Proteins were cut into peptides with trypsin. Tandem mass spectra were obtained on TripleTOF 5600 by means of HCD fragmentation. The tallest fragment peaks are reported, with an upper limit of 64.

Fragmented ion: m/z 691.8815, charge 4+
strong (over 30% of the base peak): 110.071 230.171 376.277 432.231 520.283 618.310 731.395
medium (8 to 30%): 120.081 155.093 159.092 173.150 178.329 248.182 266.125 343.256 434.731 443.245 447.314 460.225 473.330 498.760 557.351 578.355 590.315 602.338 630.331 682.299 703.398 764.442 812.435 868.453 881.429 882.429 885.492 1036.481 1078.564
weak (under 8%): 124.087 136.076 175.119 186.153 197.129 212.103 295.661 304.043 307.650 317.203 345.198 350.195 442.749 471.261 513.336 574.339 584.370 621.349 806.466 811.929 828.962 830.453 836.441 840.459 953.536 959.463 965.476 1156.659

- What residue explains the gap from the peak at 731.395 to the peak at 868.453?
  The gap comes to 137.058. The residue that fits is histidine (H), residue mass 137.059.

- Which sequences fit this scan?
  [+229.1629]-SDWIHQLESEK[+229.1629]FDLMAK[+229.1629]
ID confidence: 99%

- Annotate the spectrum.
    110.07 Imm-H
  432.23 b(2)
  618.31 b(3)
  230.17 intact tag
  731.40 b(4)
  376.28 y(1)
  703.40 a(4)
  447.31 y(2)
  590.32 a(3)
  578.36 y(3)
  159.09 Imm-W
  434.73 b(5)++
  120.08 Imm-F
  266.13 internal HQ
  868.45 b(5)
  498.76 b(6)++
  317.20 b(1)
  574.34 internal SEK[+229.1629]
  953.54 y(6)
  806.47 y(5)
  840.46 a(5)